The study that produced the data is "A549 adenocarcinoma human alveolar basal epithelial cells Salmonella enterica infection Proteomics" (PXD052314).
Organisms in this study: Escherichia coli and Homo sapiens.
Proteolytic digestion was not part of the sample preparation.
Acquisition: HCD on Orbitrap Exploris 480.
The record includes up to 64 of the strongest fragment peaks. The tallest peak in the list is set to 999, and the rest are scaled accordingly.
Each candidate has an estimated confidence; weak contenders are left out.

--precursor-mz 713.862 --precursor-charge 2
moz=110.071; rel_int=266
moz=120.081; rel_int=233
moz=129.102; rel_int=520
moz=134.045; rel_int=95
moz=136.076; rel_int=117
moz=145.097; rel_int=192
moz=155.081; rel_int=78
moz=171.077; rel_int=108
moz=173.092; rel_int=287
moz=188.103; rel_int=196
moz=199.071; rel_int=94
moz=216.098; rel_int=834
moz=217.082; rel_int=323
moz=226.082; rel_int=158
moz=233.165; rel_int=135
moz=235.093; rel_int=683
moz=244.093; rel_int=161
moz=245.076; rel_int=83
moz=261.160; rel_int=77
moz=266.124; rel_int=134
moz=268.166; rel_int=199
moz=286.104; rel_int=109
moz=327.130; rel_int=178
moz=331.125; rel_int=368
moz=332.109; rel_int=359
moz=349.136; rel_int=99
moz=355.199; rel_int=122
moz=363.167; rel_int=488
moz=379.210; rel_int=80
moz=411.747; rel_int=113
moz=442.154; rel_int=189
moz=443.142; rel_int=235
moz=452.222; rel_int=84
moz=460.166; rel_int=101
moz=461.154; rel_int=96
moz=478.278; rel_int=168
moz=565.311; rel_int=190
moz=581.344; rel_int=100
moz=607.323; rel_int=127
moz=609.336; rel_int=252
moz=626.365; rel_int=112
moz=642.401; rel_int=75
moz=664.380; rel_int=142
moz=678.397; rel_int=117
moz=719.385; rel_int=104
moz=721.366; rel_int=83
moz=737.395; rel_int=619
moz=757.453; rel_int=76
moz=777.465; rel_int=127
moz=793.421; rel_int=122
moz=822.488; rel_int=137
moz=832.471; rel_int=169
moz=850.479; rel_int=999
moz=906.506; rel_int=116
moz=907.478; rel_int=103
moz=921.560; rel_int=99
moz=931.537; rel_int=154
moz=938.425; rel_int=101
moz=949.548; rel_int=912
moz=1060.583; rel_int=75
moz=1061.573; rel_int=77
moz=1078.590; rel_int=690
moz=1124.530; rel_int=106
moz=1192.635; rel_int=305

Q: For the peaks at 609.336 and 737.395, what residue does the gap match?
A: Here the gap is 128.059, a match for glutamine (Q) with its residue mass of 128.059.

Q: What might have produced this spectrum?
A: ATLSVHQLVENTD
Match probability: 0.99

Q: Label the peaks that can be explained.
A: immonium H = 110.07, y(1) = 134.05, a(2) = 145.10, b(2)-H2O = 155.08, b(2) = 173.09, internal-NT-CO = 188.10, internal-NT = 216.10, y(2)-H2O = 217.08, internal-EN-H2O = 226.08, y(2) = 235.09, internal-EN = 244.09, internal-HQ = 266.12, b(3)-H2O = 268.17, y(3)-H2O = 331.13, y(3)-NH3 = 332.11, y(3) = 349.14, b(4)-H2O = 355.20, internal-HQL = 379.21, internal-SVHQ = 452.22, y(4)-H2O = 460.17, y(4)-NH3 = 461.15, internal-VHQL = 478.28, a(6) = 581.34, b(6) = 609.34, b(7)-H2O = 719.39, b(7) = 737.40, a(8) = 822.49, b(8)-H2O = 832.47, b(8) = 850.48, b(9)-H2O = 931.54, y(8)-NH3 = 938.43, b(9) = 949.55, b(10)-H2O = 1060.58, b(10)-NH3 = 1061.57, b(10) = 1078.59, y(10)-NH3 = 1124.53, b(11) = 1192.64

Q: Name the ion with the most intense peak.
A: Ion b(8) is the peak at m/z 850.479: the first 8 residues (ATLSVHQL), charge 1+.

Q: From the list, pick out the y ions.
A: y1, y2 and y3.